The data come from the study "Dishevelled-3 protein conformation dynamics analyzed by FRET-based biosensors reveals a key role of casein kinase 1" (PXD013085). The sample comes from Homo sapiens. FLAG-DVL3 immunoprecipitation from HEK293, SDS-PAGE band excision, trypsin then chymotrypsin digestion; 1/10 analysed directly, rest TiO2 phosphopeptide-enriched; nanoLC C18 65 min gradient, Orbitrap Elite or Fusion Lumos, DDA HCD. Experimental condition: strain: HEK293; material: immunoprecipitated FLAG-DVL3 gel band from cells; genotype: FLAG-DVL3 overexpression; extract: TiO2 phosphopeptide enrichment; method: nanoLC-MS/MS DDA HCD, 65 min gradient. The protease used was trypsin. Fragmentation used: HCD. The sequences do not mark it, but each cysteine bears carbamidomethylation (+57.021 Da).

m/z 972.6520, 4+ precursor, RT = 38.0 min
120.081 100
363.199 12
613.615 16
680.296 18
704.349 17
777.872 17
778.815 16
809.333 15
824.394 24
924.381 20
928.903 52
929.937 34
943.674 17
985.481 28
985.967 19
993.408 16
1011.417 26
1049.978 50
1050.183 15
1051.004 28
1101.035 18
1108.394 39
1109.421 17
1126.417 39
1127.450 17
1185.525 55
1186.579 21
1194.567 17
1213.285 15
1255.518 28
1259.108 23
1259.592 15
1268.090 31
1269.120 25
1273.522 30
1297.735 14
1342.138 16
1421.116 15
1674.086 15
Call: RREPGGYDSSSTLM[+15.9949]SSELETTS[+79.9663]FFDSDEDDSTSR
ID confidence: 0.25
Other candidates: RREPGGYDSSSTLM[+15.9949]SSELETT[+79.9663]SFFDSDEDDSTSR (confidence 0.10); RREPGGYDSSSTLM[+15.9949]SSELET[+79.9663]TSFFDSDEDDSTSR (confidence 0.10); RREPGGYDSSSTLM[+15.9949]SSELETTSFFDS[+79.9663]DEDDSTSR (confidence 0.10)
Precursor neutral mass: 3886.579 Da
Peak assignments (top candidate):
120.081 100 F immonium
363.199 12 y3
613.615 16 n/a
680.296 18 y6
704.349 17 n/a
777.872 17 n/a
778.815 16 n/a
809.333 15 y7
824.394 24 n/a
924.381 20 n/a
928.903 52 b17++
929.937 34 n/a
943.674 17 n/a
985.481 28 n/a
985.967 19 n/a
993.408 16 n/a
1011.417 26 n/a
1049.978 50 b19++
1050.183 15 n/a
1051.004 28 n/a
1101.035 18 n/a
1108.394 39 y10-H2O
1109.421 17 n/a
1126.417 39 y10
1127.450 17 n/a
1185.525 55 b22-H3PO4++
1186.579 21 n/a
1194.567 17 n/a
1213.285 15 n/a
1255.518 28 n/a
1259.108 23 n/a
1259.592 15 n/a
1268.090 31 n/a
1269.120 25 n/a
1273.522 30 n/a
1297.735 14 n/a
1342.138 16 n/a
1421.116 15 n/a
1674.086 15 n/a